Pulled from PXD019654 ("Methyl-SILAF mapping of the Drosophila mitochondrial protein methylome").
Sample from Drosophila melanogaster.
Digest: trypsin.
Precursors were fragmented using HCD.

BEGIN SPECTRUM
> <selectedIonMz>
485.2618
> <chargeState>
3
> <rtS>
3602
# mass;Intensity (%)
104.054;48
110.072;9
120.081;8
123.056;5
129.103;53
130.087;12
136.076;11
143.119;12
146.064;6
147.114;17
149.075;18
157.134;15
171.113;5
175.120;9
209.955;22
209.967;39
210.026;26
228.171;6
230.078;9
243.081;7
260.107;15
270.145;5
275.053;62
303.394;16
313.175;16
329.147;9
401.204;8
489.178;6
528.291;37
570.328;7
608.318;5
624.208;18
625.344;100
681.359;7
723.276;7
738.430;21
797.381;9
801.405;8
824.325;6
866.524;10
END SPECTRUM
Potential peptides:
* MQNDVKLPPQQR (prob. 99%)
Chemical formula: C61H104N20O19S | Monoisotopic mass: 1452.7507 Da | Precursor mass error: +8.8 ppm | Matched intensity: 40% | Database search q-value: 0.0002 | Observed mass: 1452.764 Da
Interpreted peaks: 104.05 (M immonium); 175.12 (y1); 243.08 (b2-NH3); 260.11 (b2); 313.18 (y5++); 329.15 (int. NDV); 489.18 (b4); 528.29 (y4); 608.32 (y5-NH3); 625.34 (y5); 738.43 (y6); 866.52 (y7)